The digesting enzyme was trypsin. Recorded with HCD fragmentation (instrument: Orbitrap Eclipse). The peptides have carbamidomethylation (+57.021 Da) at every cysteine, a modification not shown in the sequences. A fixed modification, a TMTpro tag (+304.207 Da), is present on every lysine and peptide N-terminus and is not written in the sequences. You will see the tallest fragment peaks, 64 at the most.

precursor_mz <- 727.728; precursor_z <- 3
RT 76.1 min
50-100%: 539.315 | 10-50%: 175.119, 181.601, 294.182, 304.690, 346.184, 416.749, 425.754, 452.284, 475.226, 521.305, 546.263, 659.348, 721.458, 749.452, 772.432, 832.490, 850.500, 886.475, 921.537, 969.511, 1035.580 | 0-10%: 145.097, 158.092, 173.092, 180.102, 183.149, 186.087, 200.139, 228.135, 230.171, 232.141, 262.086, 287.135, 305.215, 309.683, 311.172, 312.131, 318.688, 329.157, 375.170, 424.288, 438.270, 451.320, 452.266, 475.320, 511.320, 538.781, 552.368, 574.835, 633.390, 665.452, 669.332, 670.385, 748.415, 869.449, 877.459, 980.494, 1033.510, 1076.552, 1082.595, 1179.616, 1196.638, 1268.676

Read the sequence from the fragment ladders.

The precursor at m/z 727.728 with charge 3+ has a neutral mass of 2180.162 Da.

y ladder, read from the C-terminal end, beginning with water plus a proton (19.018):
y1 175.119: +156.101 = R
y2 232.141: +57.022 = G
y3 346.184: +114.043 = N
y4 475.226: +129.042 = E
y5 546.263: +71.037 = A
y6 659.348: +113.085 = L/I
y7 772.432: +113.084 = L/I
y8 886.475: +114.043 = N
y9 1033.510: +147.035 = M(+15.99)
Remaining mass between the last y ion and MH+: 1147.66 = unidentified residues

b ladder from the N-terminus, baseline proton = 1.007:
b1 452.284: +451.277 = F with the terminal +304.21
b2 539.315: +87.031 = S
b4 749.452: +210.137 = possibly L/I + P
b5 850.500: +101.048 = T
b6 921.537: +71.037 = A
b7 1035.580: +114.043 = N

Between the cleavages of b 1035.580 and y 1033.510, by the precursor mass: 113.09 = L/I

Partial sequence: FS{210.137}TANLM(+15.99)NLLAENGR. Read L as L or I.

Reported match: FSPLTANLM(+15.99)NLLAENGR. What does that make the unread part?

210.137: PL, 210.137 by calculation
Its calculated mass is 2180.158 Da, and the precursor gives 2180.162.

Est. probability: 0.99
Peak labels:
145.097 internal TA-CO
158.092 y1-NH3
173.092 internal TA
175.119 y1
186.087 internal AN
200.139 internal NL-CO
228.135 internal NL
232.141 y2
262.086 internal M(+15.99)N
287.135 internal TAN
305.215 tag ion
329.157 y3-NH3
346.184 y3
375.170 internal NLM(+15.99)
424.288 a1
452.284 b1
475.226 y4
511.320 a2
521.305 b2-H2O
539.315 b2
546.263 y5
659.348 y6
721.458 a4
749.452 b4
772.432 y7
832.490 b5-H2O
850.500 b5
869.449 y8-NH3
886.475 y8
921.537 b6
969.511 y9-CH4SO
1033.510 y9
1035.580 b7
1082.595 y10-CH4SO
1196.638 y11-CH4SO